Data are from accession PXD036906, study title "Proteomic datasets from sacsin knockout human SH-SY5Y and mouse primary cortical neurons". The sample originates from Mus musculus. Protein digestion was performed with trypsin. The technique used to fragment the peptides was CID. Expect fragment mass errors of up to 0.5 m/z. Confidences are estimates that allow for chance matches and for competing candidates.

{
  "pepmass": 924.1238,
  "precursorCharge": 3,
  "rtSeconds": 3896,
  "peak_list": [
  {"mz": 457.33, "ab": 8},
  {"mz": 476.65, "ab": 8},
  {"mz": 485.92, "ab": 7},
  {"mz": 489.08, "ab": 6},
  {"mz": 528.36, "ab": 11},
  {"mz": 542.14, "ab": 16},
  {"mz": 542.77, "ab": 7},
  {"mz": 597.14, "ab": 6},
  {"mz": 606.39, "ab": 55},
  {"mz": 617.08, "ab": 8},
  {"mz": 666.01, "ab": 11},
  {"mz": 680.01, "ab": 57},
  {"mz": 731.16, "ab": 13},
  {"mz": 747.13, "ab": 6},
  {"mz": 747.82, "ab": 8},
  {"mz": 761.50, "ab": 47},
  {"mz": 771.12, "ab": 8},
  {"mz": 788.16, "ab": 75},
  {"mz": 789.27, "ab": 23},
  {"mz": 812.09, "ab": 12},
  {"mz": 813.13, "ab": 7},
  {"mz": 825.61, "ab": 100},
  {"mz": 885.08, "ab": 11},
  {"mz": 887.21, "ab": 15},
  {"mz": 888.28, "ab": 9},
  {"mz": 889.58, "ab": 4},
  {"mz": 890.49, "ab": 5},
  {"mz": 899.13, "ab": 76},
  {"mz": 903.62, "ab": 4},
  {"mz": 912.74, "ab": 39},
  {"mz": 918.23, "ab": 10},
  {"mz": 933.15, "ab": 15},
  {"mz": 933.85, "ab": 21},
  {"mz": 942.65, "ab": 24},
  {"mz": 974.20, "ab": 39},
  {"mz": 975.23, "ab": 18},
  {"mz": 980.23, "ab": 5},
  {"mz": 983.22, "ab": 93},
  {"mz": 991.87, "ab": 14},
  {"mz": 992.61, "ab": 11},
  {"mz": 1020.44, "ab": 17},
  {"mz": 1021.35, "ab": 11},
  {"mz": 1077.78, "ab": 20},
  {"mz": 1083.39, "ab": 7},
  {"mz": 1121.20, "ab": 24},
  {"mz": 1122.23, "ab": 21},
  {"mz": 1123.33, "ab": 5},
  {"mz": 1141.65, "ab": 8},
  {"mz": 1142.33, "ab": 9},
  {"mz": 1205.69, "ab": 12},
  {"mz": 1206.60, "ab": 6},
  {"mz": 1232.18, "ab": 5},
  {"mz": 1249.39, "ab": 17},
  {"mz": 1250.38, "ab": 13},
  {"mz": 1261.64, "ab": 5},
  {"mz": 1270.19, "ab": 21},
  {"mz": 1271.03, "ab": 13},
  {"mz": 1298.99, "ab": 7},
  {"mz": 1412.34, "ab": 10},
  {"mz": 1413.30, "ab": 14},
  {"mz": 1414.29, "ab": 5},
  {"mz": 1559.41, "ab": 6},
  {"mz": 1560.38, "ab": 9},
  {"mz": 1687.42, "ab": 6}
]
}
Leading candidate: (+229.16)-LAC(+57.02)THTGIQFYQFSVGNQQEGR
Est. probability: 99%
Modified residues: a TMT 6/10/11-plex tag on the N-terminus and carbamidomethylation on C3
Error: -0.0 ppm
Explained intensity: 72%
Protein match: WD repeat-containing protein 7 (Wdr7, Q920I9)
Location: 107-128
Protein's organism: Mus musculus
Peak labels: b6++ at 457.33, y4 at 489.08, b8++ at 542.14, b9++ at 606.39, y5 at 617.08, b10++ at 680.01, y6 at 731.16, b11++ at 761.50, y7 at 788.16, y7 iso1 at 789.27, b12++ at 825.61, y8 at 887.21, y8 iso1 at 888.28, b13++ at 899.13, parent-H2O+++ at 918.23, b14-NH3++ or b14-H2O++ at 933.85, b14++ at 942.65, y9 at 974.20, y9 iso1 at 975.23, b15-H2O++ or b15-NH3++ at 983.22, b15++ at 991.87, b16++ at 1020.44, b17++ at 1077.78, b8 at 1083.39, b18++ at 1141.65, y11 at 1249.39, y11 iso1 at 1250.38, b20++ at 1270.19, b21++ at 1298.99, y12 at 1412.34, y13 at 1559.41